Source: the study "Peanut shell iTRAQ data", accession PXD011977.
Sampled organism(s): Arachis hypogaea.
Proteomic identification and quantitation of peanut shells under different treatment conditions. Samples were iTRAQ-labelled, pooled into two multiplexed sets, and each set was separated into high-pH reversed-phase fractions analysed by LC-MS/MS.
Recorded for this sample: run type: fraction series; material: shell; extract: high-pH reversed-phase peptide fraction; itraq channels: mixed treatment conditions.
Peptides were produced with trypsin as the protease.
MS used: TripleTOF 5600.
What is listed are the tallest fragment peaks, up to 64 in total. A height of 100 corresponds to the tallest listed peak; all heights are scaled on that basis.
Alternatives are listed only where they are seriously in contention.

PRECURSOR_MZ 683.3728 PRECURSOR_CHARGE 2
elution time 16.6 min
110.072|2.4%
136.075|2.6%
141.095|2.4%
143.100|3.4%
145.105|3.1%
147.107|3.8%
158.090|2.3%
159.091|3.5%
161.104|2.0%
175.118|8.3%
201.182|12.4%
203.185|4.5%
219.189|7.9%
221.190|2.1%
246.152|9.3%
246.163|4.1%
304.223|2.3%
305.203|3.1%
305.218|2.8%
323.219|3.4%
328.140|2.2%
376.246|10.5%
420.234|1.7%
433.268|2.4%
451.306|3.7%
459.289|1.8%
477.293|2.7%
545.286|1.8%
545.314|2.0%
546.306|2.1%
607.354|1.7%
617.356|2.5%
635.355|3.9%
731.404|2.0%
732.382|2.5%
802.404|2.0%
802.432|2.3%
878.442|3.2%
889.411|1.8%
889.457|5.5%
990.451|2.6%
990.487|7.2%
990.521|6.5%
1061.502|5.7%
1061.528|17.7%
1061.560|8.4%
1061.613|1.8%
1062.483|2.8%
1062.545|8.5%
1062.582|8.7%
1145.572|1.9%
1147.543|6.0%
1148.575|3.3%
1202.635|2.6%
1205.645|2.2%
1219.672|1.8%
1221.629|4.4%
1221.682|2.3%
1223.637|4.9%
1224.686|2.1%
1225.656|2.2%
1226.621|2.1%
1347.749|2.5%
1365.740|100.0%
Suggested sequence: [iTRAQ8plex]-ATSAWGLEAR
Estimated confidence: 0.99
Elemental formula: C53[13C]7H96N17[15N]O18
Monoisotopic mass: 1364.7355 Da
Error: -3.3 ppm
Bonds covered: 7 of 9
Neutral mass: 1364.731 Da
Explained peaks: 175.118 y1 | 246.152 y2 | 545.314 y5 | 802.432 y7 | 889.457 y8 | 990.487 y9 | 376.246 b1 | 477.293 b2 | 635.355 b4 | 158.090 y1-NH3 | 459.289 b2-H2O | 546.306 b3-H2O | 617.356 b4-H2O | 159.091 imm. W